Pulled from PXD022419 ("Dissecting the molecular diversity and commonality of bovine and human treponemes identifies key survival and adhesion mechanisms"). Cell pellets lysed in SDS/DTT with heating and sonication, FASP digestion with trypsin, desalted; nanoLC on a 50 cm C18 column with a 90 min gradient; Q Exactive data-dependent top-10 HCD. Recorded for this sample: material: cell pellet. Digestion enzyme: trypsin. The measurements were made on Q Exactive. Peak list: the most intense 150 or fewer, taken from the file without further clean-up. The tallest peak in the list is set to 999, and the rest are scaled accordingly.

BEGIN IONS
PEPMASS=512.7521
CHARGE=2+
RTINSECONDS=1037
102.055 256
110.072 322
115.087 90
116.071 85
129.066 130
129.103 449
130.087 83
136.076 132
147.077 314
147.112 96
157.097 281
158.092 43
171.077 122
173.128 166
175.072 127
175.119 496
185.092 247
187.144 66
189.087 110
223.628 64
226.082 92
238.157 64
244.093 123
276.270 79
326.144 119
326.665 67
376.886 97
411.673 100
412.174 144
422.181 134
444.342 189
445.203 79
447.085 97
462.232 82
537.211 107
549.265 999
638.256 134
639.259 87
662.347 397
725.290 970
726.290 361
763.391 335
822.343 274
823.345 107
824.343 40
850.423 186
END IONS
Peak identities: 175.119 y1 +R, 462.232 y4 +TGE, 549.265 y5 +S, 662.347 y6 +L, 763.391 y7 +T, 850.423 y8 +S, 175.072 b2 +SS, 158.092 y1-NH3, 445.203 y4-NH3, 244.093 b3-H2O, 147.077 a2, 102.055 E immonium
Suggested sequence: SSSTLSTGER
Probability: 99%
PTMs: none | Error: +6.2 ppm | Bonds covered: 6 of 9 | Residues whose order the peaks leave open: T7-E9